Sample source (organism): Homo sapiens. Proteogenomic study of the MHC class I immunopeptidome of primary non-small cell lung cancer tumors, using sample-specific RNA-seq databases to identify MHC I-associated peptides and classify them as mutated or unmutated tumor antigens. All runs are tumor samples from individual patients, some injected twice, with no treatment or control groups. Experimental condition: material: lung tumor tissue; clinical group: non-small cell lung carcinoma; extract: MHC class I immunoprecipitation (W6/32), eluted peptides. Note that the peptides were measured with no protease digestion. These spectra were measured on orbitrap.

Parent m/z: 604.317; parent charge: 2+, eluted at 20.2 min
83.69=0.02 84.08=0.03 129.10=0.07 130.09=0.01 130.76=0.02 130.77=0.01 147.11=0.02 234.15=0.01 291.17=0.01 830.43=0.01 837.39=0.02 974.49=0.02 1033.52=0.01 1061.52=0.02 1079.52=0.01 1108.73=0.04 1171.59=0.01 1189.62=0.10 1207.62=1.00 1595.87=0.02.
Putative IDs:
1. RTLPSTSSSGSK (prob. 90%)
Mods: none; Molecular formula: C48H86N16O20; Intensity explained: 17%; Bond coverage: 5 of 11; Organism: Homo sapiens; Neutral mass: 1206.619 Da
Interpreted peaks: y1 at 147.11, y2 at 234.15, y3 at 291.17, y9 at 837.39, b8 at 830.43, b10 at 974.49, b11 at 1061.52, y1-H2O at 129.10, y1-NH3 at 130.09, y11-H2O at 1033.52, K-NH3 immonium at 84.08